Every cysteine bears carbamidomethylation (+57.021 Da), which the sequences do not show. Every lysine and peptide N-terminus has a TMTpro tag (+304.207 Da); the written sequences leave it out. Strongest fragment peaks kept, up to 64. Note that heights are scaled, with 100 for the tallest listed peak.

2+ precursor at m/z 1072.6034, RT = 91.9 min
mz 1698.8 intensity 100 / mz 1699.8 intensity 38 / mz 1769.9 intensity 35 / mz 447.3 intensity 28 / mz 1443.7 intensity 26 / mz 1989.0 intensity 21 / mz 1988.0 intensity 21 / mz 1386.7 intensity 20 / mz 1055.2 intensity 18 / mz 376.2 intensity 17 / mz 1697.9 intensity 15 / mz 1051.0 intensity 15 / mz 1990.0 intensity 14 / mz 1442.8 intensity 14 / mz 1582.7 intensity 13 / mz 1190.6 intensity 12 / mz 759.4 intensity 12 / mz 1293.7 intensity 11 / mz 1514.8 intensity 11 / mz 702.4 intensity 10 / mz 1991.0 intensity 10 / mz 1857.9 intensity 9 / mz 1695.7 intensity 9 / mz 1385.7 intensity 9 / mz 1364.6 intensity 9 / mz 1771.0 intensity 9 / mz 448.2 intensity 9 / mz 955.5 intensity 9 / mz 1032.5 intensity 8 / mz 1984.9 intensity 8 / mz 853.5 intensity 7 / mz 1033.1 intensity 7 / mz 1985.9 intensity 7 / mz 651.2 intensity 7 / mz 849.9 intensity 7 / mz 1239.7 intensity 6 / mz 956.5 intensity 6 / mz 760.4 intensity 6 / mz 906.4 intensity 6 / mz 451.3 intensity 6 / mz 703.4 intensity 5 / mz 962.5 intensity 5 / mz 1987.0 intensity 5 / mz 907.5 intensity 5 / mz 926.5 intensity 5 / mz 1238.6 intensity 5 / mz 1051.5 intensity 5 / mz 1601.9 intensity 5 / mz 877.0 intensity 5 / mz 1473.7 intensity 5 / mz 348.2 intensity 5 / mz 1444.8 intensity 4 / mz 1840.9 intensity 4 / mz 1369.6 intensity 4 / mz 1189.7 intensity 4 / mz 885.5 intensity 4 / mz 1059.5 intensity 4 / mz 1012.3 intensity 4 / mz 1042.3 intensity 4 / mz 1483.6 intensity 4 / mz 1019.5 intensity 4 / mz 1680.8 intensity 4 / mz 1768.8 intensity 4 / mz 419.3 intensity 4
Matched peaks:
906.4,y8
1019.5,y9 +I
1189.7,y11 +LG
1385.7,y13 +PV
1442.8,y14 +G
1697.9,y17 +PSA
1768.8,y18 +A
376.2,b1 +A
447.3,b2 +A
702.4,b5 +PSA
955.5,b8 +GPV
1238.6,b11 +LGI
1059.5,y10-NH3
1680.8,y17-NH3
348.2,a1
419.3,a2
759.4,b6 or y7
448.2,b2 iso1
703.4,b5 iso1
956.5,b8 iso1
ID: AAPSAGPVLGIFSTGPEIR
Confidence: fairly confident
PTMs: only the fixed ones
Elemental formula: C91[13C]7H159N23[15N]2O28
Mass error: -1.8 ppm
Explained intensity: 24%
Source protein: Glycerol uptake facilitator protein (KY5_1462, A0A291Q3Y9)
Position in protein: 135-153
Species: Streptomyces formicae
Neutral mass: 2143.192 Da
Residues the ladder does not order: P3-A5, P7-V8, L9-G10, F12-R19

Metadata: The origin of the sample is Streptomyces formicae. The proteins had been digested by trypsin. Run on Orbitrap Eclipse, fragmented with CID. Fragment masses are of low resolution, good to about 0.5 m/z.